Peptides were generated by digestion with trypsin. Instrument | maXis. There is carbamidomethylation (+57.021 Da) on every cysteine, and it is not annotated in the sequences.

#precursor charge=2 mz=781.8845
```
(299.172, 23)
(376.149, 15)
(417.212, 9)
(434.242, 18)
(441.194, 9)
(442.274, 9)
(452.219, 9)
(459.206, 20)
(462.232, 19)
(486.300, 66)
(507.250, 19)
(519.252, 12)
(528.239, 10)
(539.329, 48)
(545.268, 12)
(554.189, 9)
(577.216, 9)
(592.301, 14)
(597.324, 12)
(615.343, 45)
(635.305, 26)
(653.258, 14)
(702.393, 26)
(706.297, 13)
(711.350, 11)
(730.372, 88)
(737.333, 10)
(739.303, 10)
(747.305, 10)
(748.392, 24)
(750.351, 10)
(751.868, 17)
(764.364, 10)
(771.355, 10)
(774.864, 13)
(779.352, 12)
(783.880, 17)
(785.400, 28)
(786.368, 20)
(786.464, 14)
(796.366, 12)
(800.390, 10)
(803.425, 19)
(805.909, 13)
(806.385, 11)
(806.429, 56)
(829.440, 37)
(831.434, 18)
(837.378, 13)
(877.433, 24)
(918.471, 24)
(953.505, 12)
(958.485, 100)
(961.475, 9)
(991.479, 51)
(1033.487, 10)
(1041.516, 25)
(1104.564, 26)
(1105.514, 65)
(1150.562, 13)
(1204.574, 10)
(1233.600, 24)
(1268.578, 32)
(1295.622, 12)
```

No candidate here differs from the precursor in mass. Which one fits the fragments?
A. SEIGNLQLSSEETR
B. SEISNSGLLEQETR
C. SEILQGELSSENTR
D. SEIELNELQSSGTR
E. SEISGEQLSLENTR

Choice D, SEIELNELQSSGTR.

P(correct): 99%
Peak annotations: 441.194 b4-H2O | 459.206 b4 | 507.250 y5 | 635.305 y6 | 748.392 y7 | 877.433 y8 | 991.479 y9 | 1104.564 y10 | 1233.600 y11